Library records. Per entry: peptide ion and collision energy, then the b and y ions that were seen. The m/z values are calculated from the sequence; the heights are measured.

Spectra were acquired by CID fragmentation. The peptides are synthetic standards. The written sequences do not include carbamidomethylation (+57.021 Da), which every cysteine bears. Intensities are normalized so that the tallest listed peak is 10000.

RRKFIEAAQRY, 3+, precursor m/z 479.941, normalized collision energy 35
425.725=10000 <y7^2>
608.315=1300 <y5>
415.753=700 <b6^2>
550.820=600 <b9^2>
537.278=500 <y4>
466.241=400 <y3>
486.791=400 <b8^2>
737.358=400 <y6>
451.272=300 <b7^2>
351.232=200 <b5^2>
563.306=100 <y9^2>

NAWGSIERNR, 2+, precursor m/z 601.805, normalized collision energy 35
509.265=10000 <y8^2>
445.263=7021 <y3>
372.167=5107 <b3>
1028.491=4043 <b9>
831.443=3191 <y7>
289.162=2766 <y2>
429.188=2766 <b4>
544.783=2766 <y9^2>
758.347=2554 <b7>
914.448=2340 <b8>
416.225=2128 <y7^2>
574.306=1489 <y4>
175.119=1064 <y1>
514.749=1064 <b9^2>
186.087=851 <b2>
387.714=851 <y6^2>
516.220=851 <b5>
687.390=851 <y5>
774.422=851 <y6>
1017.522=851 <y8>
344.198=425 <y5^2>
629.304=425 <b6>

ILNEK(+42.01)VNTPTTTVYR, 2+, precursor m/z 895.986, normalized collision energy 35
837.446=10000 <y7>
1052.537=8301 <y9>
1151.605=4500 <y10>
938.494=3401 <y8>
739.435=3000 <b6>
954.525=2700 <b8>
640.366=1700 <b5>
782.902=1500 <y13^2>
1152.626=1400 <b10>
853.478=1300 <b7>
1321.711=1200 <y11>
538.298=1100 <y4>
338.182=1000 <y2>
740.394=900 <y6>
437.251=700 <y3>
639.346=600 <y5>
1450.754=500 <y12>
1453.790=500 <b13>
839.444=400 <y14^2>
1616.853=400 <b14>
470.261=300 <b4>
1253.674=300 <b11>
1354.721=300 <b12>
341.218=200 <b3>
661.359=200 <y11^2>
725.880=200 <y12^2>
727.398=200 <b13^2>
1564.797=200 <y13>
627.340=100 <b11^2>

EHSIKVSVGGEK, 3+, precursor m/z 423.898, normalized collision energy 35
502.293=10000 <y10^2>
338.187=2500 <y7^2>
390.198=2500 <y4>
576.299=2500 <y6>
402.235=1250 <y8^2>
489.267=1250 <y5>

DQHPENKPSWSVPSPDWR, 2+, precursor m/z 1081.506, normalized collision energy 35
1313.627=10000 <y11>
1801.814=7764 <b16>
1023.993=7236 <y17^2>
757.363=5527 <y6>
361.198=5264 <y2>
1781.861=4343 <y15>
1405.650=4080 <b12>
891.434=3552 <y15^2>
959.963=3027 <y16^2>
849.385=2896 <b7>
1555.765=2368 <y13>
943.463=1974 <y8>
994.450=1184 <b17^2>
1033.470=1184 <b9>
1589.734=1184 <b14>
1306.581=1053 <b11>
381.152=921 <b3>
721.290=921 <b6>
1987.893=921 <b17>
843.897=789 <b15^2>
856.431=789 <y7>
1129.542=789 <y9>
1441.722=789 <y12>
573.278=526 <y4>
607.247=526 <b5>
778.386=526 <y13^2>
1219.549=526 <b10>
901.411=395 <b16^2>
946.438=395 <b8>
1216.575=395 <y10>
1684.808=395 <y14>
517.239=263 <b9^2>
565.275=263 <y9^2>
660.310=263 <y5>
795.371=263 <b14^2>
1686.787=263 <b15>
1918.919=263 <y16>
751.855=132 <b13^2>
1502.702=132 <b13>

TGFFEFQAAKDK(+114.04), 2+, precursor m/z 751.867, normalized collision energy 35
646.352=10000 <y5>
729.324=8901 <b6>
504.278=7798 <y3>
921.479=6899 <y7>
575.315=6099 <y4>
376.183=5098 <y2>
261.156=4900 <y1>
701.344=4800 <y11^2>
1050.521=3999 <y8>
1242.579=3899 <b11>
774.410=3501 <y6>
999.457=3401 <b9>
564.280=3201 <b10^2>
1127.552=3101 <b10>
928.420=3000 <b8>
582.256=2900 <b5>
599.299=2700 <y9^2>
857.383=2500 <b7>
1197.590=2400 <y9>
672.833=2300 <y10^2>
306.145=1500 <b3>
621.793=1100 <b11^2>
453.213=1000 <b4>
525.764=700 <y8^2>
461.243=400 <y7^2>
387.709=200 <y6^2>